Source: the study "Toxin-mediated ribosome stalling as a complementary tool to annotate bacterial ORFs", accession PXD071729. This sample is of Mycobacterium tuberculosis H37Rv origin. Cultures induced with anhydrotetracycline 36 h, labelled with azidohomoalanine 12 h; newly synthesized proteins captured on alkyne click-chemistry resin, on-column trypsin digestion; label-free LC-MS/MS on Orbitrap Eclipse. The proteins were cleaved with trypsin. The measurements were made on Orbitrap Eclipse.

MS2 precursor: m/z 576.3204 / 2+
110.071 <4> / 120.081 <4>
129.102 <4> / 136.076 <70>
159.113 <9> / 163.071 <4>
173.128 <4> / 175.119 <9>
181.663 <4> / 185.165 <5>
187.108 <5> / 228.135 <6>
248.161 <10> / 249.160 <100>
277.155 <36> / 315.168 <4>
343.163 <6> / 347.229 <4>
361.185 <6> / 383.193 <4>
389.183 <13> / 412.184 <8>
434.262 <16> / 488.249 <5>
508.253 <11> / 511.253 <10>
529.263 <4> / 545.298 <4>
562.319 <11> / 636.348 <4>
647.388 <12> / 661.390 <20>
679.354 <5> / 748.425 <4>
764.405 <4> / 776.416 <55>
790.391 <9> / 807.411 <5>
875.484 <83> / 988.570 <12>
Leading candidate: YLVDVQSVTK, 0.99
Modified residues: none; Precursor error: +2.5 ppm; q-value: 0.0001; Measured neutral mass: 1150.626 Da; Residues the ladder does not order: T9-K10
Ion assignments: y2 at 248.161 | y3 at 347.229 | y4 at 434.262 | y5 at 562.319 | y6 at 661.390 | y7 at 776.416 | y8 at 875.484 | y9 at 988.570 | b2 at 277.155 | y1-H2O at 129.102 | y5-NH3 at 545.298 | a2 at 249.160 | int. SV-CO at 159.113 | int. SV at 187.108 | int. VQ at 228.135 | int. VQS at 315.168 | int. DVQ at 343.163 | immonium Y at 136.076